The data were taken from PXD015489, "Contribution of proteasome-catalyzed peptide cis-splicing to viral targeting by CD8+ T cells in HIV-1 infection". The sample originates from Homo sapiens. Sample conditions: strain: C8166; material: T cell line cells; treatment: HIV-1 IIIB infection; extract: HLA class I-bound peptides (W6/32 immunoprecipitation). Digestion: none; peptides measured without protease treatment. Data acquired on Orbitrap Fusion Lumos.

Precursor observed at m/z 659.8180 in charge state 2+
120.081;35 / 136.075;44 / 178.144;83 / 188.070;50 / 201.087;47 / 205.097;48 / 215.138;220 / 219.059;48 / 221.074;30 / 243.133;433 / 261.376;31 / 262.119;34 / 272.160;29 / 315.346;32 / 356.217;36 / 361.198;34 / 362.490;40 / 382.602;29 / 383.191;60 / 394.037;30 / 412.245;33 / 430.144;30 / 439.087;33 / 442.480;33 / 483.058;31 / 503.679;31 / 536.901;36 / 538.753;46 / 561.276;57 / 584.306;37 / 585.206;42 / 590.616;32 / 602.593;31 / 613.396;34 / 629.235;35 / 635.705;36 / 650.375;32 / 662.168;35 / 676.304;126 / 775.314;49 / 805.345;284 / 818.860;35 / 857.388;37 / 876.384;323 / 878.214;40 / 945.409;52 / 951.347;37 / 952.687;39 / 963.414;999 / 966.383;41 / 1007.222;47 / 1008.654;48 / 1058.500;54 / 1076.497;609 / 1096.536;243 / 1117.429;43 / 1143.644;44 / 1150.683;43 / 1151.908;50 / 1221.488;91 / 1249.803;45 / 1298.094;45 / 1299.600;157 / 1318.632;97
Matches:
- LEISAEDAERW (99%)
Modified residues: none | Elemental formula: C57H87N15O21 | Calculated mass: 1317.6201 Da | Error: +1.0 ppm | Intensity explained: 60% | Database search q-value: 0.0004 | Protein: Pre-mRNA-splicing factor SYF2 (SYF2, O95926) | Residues: 101-111 | Taxon: Homo sapiens | Neutral mass: 1317.621 Da
Fragment assignments:
201.09  int. AE
205.10  y1
215.14  a2
243.13  b2
272.16  int. ISA
356.22  b3
361.20  y2
538.75  y9^2+
561.28  y4
676.30  y5
805.35  y6
876.38  y7
945.41  y8-H2O
963.41  y8
1076.50  y9
1318.63  precursor